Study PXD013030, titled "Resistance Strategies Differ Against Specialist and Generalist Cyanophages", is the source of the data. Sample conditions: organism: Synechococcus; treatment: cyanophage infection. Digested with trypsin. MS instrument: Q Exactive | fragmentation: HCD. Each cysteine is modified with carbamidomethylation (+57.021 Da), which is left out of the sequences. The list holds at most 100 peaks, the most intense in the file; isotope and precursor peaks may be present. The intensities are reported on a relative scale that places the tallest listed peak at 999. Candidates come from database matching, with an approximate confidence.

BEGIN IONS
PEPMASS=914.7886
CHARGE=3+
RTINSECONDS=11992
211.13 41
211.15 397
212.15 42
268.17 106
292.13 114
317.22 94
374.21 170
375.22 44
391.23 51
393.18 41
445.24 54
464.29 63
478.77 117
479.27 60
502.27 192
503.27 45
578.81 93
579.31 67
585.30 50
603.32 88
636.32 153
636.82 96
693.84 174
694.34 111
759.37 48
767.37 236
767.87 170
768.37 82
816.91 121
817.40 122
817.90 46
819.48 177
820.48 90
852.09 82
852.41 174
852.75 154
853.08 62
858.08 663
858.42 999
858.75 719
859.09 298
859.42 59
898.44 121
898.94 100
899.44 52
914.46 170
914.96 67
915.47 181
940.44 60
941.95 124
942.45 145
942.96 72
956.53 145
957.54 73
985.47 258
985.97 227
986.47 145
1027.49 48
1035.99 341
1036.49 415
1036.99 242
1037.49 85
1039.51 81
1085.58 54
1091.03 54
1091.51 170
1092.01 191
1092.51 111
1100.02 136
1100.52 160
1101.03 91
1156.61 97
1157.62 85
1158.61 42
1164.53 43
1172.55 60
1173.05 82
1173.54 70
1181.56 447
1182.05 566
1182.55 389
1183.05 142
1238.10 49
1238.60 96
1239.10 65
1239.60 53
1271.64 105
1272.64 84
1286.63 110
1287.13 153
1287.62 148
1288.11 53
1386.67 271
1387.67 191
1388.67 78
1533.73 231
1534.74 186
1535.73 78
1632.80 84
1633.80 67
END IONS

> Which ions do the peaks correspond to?
- 317.22: y3
- 464.29: y4
- 819.48: y8
- 956.53: y9
- 478.77: y9 2+
- 1085.58: y10
- 1156.61: y11
- 578.81: y11 2+
- 1271.64: y12
- 636.32: y12 2+
- 1386.67: y13
- 693.84: y13 2+
- 1533.73: y14
- 767.37: y14 2+
- 1632.80: y15
- 816.91: y15 2+
- 898.44: y16 2+
- 941.95: y17 2+
- 985.47: y18 2+
- 1035.99: y19 2+
- 1100.02: y20 2+
- 1181.56: y21 2+
- 1238.10: y22 2+
- 1286.63: y23 2+
- 858.08: y23 3+
- 1091.03: y20-H2O 2+
- 1091.51: y20-NH3 2+
- 1172.55: y21-H2O 2+
- 292.13: int. YQ
- 374.21: int. PIY
- 393.18: int. YQT
- 502.27: int. PIYQ
- 603.32: int. PIYQT
- 479.27: y9 2+ 13C
- 503.27: int. PIYQ 13C
- 579.31: y11 2+ 13C
- 636.82: y12 2+ 13C
- 694.34: y13 2+ 13C
- 767.87: y14 2+ 13C
- 768.37: y14 2+ 13C2
- 817.40: y15 2+ 13C
- 817.90: y15 2+ 13C2
- 820.48: y8 13C
- 858.42: y23 3+ 13C
- 858.75: y23 3+ 13C2
- 859.09: y23 3+ 13C3
- 898.94: y16 2+ 13C
- 899.44: y16 2+ 13C2
- 942.45: y17 2+ 13C
- 942.96: y17 2+ 13C2
- 957.54: y9 13C
- 985.97: y18 2+ 13C
- 986.47: y18 2+ 13C2
- 1036.49: y19 2+ 13C
- 1036.99: y19 2+ 13C2
- 1037.49: y19 2+ 13C3
- 1092.01: y20-NH3 2+ 13C
- 1092.51: y20-NH3 2+ 13C2
- 1100.52: y20 2+ 13C
- 1101.03: y20 2+ 13C2
- 1157.62: y11 13C
- 1158.61: y11 13C2
- 1173.05: y21-H2O 2+ 13C
- 1173.54: y21-H2O 2+ 13C2
- 1182.05: y21 2+ 13C
- 1182.55: y21 2+ 13C2
- 1183.05: y21 2+ 13C3
- 1238.60: y22 2+ 13C
- 1239.10: y22 2+ 13C2
- 1239.60: y22 2+ 13C3
- 1272.64: y12 13C
- 1287.13: y23 2+ 13C
- 1287.62: y23 2+ 13C2
- 1387.67: y13 13C
- 1388.67: y13 13C2
- 1534.74: y14 13C
- 1535.73: y14 13C2
- 1633.80: y15 13C

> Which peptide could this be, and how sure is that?
AVPIYQTSSYVFN[Deamidated]DAEHGANLFGLK [0.99]